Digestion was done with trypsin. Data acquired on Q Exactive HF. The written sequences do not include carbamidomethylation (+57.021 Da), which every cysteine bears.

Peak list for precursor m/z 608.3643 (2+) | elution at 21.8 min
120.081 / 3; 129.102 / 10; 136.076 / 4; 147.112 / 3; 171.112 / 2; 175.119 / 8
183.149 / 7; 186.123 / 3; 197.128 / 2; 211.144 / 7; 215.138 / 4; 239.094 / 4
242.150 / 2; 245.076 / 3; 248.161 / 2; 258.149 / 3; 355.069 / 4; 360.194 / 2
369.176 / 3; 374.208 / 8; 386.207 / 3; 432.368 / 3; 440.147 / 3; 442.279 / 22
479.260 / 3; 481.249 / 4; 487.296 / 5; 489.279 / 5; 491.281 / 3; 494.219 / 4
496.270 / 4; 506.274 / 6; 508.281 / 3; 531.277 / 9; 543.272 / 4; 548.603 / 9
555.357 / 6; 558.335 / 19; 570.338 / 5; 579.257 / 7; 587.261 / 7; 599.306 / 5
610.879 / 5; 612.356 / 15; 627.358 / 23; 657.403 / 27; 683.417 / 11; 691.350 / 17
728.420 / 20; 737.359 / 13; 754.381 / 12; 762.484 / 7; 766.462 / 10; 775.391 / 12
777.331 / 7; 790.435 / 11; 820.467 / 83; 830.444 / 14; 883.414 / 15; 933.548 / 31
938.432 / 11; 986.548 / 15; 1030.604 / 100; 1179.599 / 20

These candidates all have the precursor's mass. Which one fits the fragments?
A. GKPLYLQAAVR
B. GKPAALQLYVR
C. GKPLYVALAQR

C

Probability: 0.99
Explained peaks:
1030.604: y9
820.467: y7
933.548: y8
657.403: y6
558.335: y5
175.119: y1
374.208: int(PLY)
183.149: int(PL-CO)
211.144: int(PL)
487.296: y4
136.076: Imm-Y
186.123: b2
171.112: int(VA)